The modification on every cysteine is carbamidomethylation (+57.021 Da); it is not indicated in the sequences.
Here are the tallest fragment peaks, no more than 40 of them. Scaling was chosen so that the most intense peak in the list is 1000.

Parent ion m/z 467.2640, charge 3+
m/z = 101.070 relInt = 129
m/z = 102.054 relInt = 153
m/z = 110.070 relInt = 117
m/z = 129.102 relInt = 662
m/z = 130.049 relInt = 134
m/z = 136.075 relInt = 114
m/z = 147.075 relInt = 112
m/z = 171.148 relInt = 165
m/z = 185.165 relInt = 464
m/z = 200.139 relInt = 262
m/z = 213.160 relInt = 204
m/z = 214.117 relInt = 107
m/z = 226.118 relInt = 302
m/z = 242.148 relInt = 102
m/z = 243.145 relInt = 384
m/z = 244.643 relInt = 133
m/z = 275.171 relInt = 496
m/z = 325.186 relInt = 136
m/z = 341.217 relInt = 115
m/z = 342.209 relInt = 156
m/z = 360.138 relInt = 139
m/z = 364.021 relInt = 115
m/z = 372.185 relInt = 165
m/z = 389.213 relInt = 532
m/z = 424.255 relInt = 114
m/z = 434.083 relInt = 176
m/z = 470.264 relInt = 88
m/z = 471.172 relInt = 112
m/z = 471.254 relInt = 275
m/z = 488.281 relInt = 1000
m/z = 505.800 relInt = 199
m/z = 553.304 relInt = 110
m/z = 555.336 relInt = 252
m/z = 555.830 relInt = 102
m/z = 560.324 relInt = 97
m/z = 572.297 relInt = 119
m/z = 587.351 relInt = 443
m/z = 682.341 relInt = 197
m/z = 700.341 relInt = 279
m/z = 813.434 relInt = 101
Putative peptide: VLQTEELVVNKQ
Confidence in the match: high
PTMs: none; Calculated mass: 1398.7718 Da; Mass error: -1.2 ppm; Backbone bonds with an ion: 8 of 11; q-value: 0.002; Species: Homo sapiens; Peptide ends: one end was not made by the enzyme; Order not fixed by the main ion series: V1-L2, T4-E6
Fragment assignments:
m/z = 101.070 relInt = 129 id = imm Q
m/z = 102.054 relInt = 153 id = imm E
m/z = 110.070 relInt = 117 id = unassigned
m/z = 129.102 relInt = 662 id = unassigned
m/z = 130.049 relInt = 134 id = y1-17
m/z = 136.075 relInt = 114 id = unassigned
m/z = 147.075 relInt = 112 id = y1
m/z = 171.148 relInt = 165 id = unassigned
m/z = 185.165 relInt = 464 id = a2
m/z = 200.139 relInt = 262 id = unassigned
m/z = 213.160 relInt = 204 id = b2
m/z = 214.117 relInt = 107 id = internal-VN
m/z = 226.118 relInt = 302 id = unassigned
m/z = 242.148 relInt = 102 id = internal-LQ
m/z = 243.145 relInt = 384 id = internal-NK
m/z = 244.643 relInt = 133 id = y4^2
m/z = 275.171 relInt = 496 id = y2
m/z = 325.186 relInt = 136 id = unassigned
m/z = 341.217 relInt = 115 id = b3
m/z = 342.209 relInt = 156 id = y6-17^2
m/z = 360.138 relInt = 139 id = internal-TEE
m/z = 364.021 relInt = 115 id = unassigned
m/z = 372.185 relInt = 165 id = y3-17
m/z = 389.213 relInt = 532 id = y3
m/z = 424.255 relInt = 114 id = b4-18
m/z = 434.083 relInt = 176 id = unassigned
m/z = 470.264 relInt = 88 id = unassigned
m/z = 471.172 relInt = 112 id = unassigned
m/z = 471.254 relInt = 275 id = y4-17
m/z = 488.281 relInt = 1000 id = y4
m/z = 505.800 relInt = 199 id = unassigned
m/z = 553.304 relInt = 110 id = b5-18
m/z = 555.336 relInt = 252 id = unassigned
m/z = 555.830 relInt = 102 id = unassigned
m/z = 560.324 relInt = 97 id = unassigned
m/z = 572.297 relInt = 119 id = unassigned
m/z = 587.351 relInt = 443 id = y5
m/z = 682.341 relInt = 197 id = b6-18
m/z = 700.341 relInt = 279 id = b6
m/z = 813.434 relInt = 101 id = b7

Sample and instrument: The sample was obtained from Homo sapiens. Recorded for this sample: material: sperm; extract: acid-extracted protamines, gel bands of protamine 1 and 2. Proteins were cut into peptides with chymotrypsin. The experiment used Orbitrap Fusion Lumos as its mass spectrometer.